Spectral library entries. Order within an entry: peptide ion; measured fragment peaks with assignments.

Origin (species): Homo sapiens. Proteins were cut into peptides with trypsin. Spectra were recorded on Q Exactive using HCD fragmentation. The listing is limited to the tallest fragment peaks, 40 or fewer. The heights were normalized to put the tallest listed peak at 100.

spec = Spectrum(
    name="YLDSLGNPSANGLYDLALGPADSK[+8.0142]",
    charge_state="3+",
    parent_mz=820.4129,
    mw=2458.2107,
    mass_to_charge=np.array([110.07,120.08,129.10,136.08,137.12,143.12,155.08,171.11,201.12,229.12,242.16,249.16,268.17,277.15,279.10,284.12,285.16,328.19,341.14,357.18,392.18,427.19,525.27,564.29,582.30,598.33,649.32,695.38,718.89,746.34,763.36,766.42,818.37,879.50,994.53,1055.53,1157.59,1168.60,1169.62,1189.54]),
    y=np.array([9,9,10,84,9,12,22,8,14,7,29,25,21,17,12,15,8,7,14,19,16,10,46,10,100,10,7,40,9,8,11,36,17,11,13,11,13,8,8,11]),
    assignment=["","","","imm Y","y(1)-H2O","int. LG-CO","int. GP","int. LG","int. SL","int. LD","y(2)","a(2)","int. LGP","b(2)","int. YD","int. PAD","int. LGN","","int. GPAD","y(3)","b(3)","int. PSANG","y(5)","","y(6)","","","y(7)","","b(7)-NH3","b(7)","y(8)","","y(9)","y(10)","","y(11)","","","b(12)"]
)
Estimated probability: 0.99

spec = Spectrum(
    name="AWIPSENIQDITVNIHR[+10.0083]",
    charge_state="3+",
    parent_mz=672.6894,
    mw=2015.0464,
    mass_to_charge=np.array([101.07,102.06,110.07,120.08,129.10,130.06,132.08,136.08,157.10,159.09,167.08,169.13,174.06,183.15,185.09,185.13,187.09,230.13,235.14,244.09,258.12,263.14,296.12,303.10,314.13,322.19,331.13,428.18,513.27,541.26,549.31,648.38,749.43,784.34,823.44,862.51,977.54,1082.57,1105.60,1218.68]),
    y=np.array([6,5,6,10,5,7,14,25,5,5,5,4,5,5,8,18,39,37,14,5,100,5,6,4,6,9,5,17,8,10,14,7,21,7,11,12,16,6,23,5]),
    assignment=["imm Q","imm E","imm H","","","","","","int. PS-CO","imm W","int. PS-H2O","","","","int. PS","y(1)","","a(2)","","int. EN","b(2)","","int. PSE-H2O","","int. PSE","y(2)","int. SEN","int. PSEN","","int. PSENI","y(4)","y(5)","y(6)","","y(14)²⁺","y(7)","y(8)","","y(9)","y(10)"]
)
Estimated probability: 0.99

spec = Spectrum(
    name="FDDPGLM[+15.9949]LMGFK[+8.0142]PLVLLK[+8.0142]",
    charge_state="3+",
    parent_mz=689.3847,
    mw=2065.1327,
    mass_to_charge=np.array([103.05,120.08,137.10,137.12,155.08,155.13,183.15,185.09,191.12,211.14,213.09,217.10,235.11,263.10,268.17,268.21,270.11,310.21,378.13,381.29,383.19,399.20,415.20,423.30,446.32,480.36,528.28,536.38,559.40,563.68,650.41,711.43,764.49,796.49,813.01,826.61,845.01,1030.70,1161.74,1357.86]),
    y=np.array([4,100,6,15,6,11,3,3,4,5,3,12,18,16,7,8,5,6,9,6,2,3,3,4,2,2,2,2,2,3,2,3,3,2,4,2,5,7,3,2]),
    assignment=["","imm F","","y(1)-H2O","int. PG","y(1)","int. PL-CO","int. DP-CO","","int. PL","int. DP","","a(2)","b(2)","int. PGL","y(2)","int. DPG","int. PLV","b(3)","y(3)","int. DPGL","","int. PGLM[+15.9949]","int. PLVL","int. K[+8.0142]PLV","y(4)","int. PGLM[+15.9949]L","int. PLVLL","","y(15)³⁺","","y(12)²⁺","y(14)-CH4SO²⁺","y(14)²⁺","y(15)-CH4SO²⁺","y(7)","y(15)²⁺","y(9)","y(10)","y(12)-CH4SO"]
)
Estimated probability: 0.95

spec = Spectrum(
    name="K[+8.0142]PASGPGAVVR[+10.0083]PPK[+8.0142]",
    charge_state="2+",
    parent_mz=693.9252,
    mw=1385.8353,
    mass_to_charge=np.array([108.12,110.07,113.07,129.10,137.12,141.10,159.11,169.10,185.13,189.07,234.17,252.18,256.13,258.14,269.17,287.20,305.20,313.15,349.23,392.24,449.26,560.27,614.31,614.41,616.86,625.36,625.87,628.78,675.91,684.42,684.92,713.48,811.36,938.59,940.41,995.61,1022.49,1082.64,1153.68,1250.73]),
    y=np.array([12,22,16,32,54,23,29,27,17,12,32,29,15,12,13,35,17,16,35,14,19,13,26,14,18,12,90,35,15,21,100,19,21,65,22,46,13,62,58,54]),
    assignment=["","","","","y(1)-H2O","int. PA-CO","","int. PA","","","b(2)","y(2)","int. PAS","","","b(3)-H2O","b(3)","int. PASG","y(3)","b(4)","b(5)","","","y(5)","b(13)²⁺","","y(13)²⁺","","","","p-H2O²⁺","y(6)","","y(9)","","y(10)","","y(11)","y(12)","y(13)"]
)
Estimated probability: 0.99